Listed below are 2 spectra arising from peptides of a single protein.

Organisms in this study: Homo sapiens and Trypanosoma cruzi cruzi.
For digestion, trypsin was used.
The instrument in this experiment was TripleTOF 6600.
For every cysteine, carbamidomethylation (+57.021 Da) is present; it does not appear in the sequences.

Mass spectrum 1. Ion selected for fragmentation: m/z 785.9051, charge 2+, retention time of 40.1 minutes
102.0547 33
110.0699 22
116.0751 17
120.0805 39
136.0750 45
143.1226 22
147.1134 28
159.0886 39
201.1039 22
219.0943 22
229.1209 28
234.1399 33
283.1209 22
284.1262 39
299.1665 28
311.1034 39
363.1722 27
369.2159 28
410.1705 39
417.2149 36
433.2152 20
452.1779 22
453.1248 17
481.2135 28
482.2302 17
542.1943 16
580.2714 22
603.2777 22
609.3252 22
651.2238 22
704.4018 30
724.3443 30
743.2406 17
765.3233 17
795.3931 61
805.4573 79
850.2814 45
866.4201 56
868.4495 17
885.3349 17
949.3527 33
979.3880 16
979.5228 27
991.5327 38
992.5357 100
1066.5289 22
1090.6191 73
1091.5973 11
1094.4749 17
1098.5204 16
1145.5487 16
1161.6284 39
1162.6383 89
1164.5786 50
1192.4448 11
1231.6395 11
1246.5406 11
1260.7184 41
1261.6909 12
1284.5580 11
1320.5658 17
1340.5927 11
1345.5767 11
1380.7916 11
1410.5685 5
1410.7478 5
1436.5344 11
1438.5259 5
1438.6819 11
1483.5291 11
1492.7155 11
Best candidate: M[Oxidation]YVAVWTPYGVLR (99%)
Annotation: 805.4573 y(7); 1090.6191 y(9); 136.0750 imm. Y; 1260.7184 y(11); 1161.6284 y(10); 410.1705 b(3); 159.0886 imm. W; 311.1034 b(2); 991.5327 y(8); 704.4018 y(6); 481.2135 b(4); 580.2714 b(5)

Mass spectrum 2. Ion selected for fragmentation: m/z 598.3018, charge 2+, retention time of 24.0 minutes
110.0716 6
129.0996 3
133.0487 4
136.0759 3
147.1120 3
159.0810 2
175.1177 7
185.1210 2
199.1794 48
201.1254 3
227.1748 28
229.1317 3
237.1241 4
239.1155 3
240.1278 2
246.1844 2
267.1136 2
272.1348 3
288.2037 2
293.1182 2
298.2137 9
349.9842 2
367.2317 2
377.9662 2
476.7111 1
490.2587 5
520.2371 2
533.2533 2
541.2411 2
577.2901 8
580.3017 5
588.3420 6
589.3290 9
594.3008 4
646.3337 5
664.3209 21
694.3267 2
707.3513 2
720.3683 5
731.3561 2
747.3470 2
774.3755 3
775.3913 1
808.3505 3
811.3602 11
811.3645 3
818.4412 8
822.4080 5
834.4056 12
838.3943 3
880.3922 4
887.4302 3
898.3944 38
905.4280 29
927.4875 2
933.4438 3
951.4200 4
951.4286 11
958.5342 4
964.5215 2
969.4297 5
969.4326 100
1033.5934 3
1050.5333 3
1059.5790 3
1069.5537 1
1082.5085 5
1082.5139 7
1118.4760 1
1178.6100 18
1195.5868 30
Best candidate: LIASM[Oxidation]SSDSLR (99%)
Annotation: 199.1794 a(2); 898.3944 y(8); 905.4280 y(9)-CH4SO; 227.1748 b(2); 664.3209 y(6); 811.3602 y(7); 298.2137 b(3); 577.2901 y(5); 175.1177 y(1); 1082.5139 y(10); 490.2587 y(4); 969.4297 y(9); 880.3922 y(8)-H2O; 951.4200 y(9)-H2O; 533.2533 y(10)-NH3^2; 288.2037 y(2); 367.2317 b(4)-H2O; 476.7111 y(9)-NH3^2

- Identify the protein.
  Coagulation factor XIII A chain (F13A1, P00488, Homo sapiens).

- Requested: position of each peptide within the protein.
  MYVAVWTPYGVLR (160-172), LIASMSSDSLR (706-716).

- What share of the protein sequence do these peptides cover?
  3% of the sequence (24 out of 732 residues).